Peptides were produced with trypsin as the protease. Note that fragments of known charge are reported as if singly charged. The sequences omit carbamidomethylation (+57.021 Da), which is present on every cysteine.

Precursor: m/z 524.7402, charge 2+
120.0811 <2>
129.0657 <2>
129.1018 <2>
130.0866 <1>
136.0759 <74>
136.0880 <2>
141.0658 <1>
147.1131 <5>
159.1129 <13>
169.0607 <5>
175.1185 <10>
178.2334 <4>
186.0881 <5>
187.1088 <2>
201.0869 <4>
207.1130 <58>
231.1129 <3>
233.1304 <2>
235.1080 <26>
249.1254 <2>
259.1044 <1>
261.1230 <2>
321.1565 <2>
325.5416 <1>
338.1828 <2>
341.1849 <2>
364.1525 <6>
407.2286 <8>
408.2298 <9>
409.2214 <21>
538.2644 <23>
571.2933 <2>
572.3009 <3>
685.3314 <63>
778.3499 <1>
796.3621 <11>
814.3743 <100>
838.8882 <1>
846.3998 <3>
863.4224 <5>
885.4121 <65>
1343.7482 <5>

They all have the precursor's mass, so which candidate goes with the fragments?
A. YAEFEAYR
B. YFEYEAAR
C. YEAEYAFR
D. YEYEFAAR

A: YAEFEAYR.

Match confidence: very strong, 99%
Matched peaks:
Imm-F	120.08
Imm-Y	136.08
y(1)+	175.12
internal-AE	201.09
a(2)+	207.11
b(2)+	235.11
y(4)-NH3++	261.12
y(2)-NH3+	321.16
y(2)+	338.18
b(3)+	364.15
y(3)+	409.22
y(4)+	538.26
y(5)+	685.33
y(6)-H2O+	796.36
y(6)+	814.37
y(7)+	885.41